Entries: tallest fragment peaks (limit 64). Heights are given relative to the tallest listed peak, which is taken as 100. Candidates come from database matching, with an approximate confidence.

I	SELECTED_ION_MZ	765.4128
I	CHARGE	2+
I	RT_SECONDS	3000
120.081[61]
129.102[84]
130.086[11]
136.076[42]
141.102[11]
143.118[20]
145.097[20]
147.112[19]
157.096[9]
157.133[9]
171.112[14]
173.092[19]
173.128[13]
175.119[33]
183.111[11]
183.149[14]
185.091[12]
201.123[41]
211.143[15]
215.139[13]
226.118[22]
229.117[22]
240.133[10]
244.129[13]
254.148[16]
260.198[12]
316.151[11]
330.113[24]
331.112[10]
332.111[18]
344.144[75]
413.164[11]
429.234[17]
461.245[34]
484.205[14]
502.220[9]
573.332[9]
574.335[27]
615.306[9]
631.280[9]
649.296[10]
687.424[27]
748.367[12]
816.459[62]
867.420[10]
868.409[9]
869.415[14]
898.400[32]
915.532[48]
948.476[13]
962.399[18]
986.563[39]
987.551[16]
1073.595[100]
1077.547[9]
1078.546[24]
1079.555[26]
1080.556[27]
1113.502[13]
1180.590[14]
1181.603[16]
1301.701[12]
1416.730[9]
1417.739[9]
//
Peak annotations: [(1073.595, "y11"), (344.144, "b3"), (816.459, "y8"), (915.532, "y9"), (201.123, "a2"), (986.563, "y10"), (461.245, "y5"), (175.119, "y1"), (574.335, "y6"), (687.424, "y7"), (229.117, "b2"), (1301.701, "y13"), (316.151, "a3"), (1417.739, "y14 M+1"), (615.306, "b6"), (1416.730, "y14")]
Match: IDDISAVELIGGATR (confidence 99%)
Modified residues: none
Mass error: +0.9 ppm
Intensity explained: 40%
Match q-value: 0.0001
Observed mass: 1528.811 Da
Residues whose order the peaks leave open: G11-T14

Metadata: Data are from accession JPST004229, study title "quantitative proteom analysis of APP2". The sample was obtained from Arabidopsis thaliana. The protease used was trypsin. Mass spectrometer: Orbitrap Exploris 480. Fragmentation method: HCD.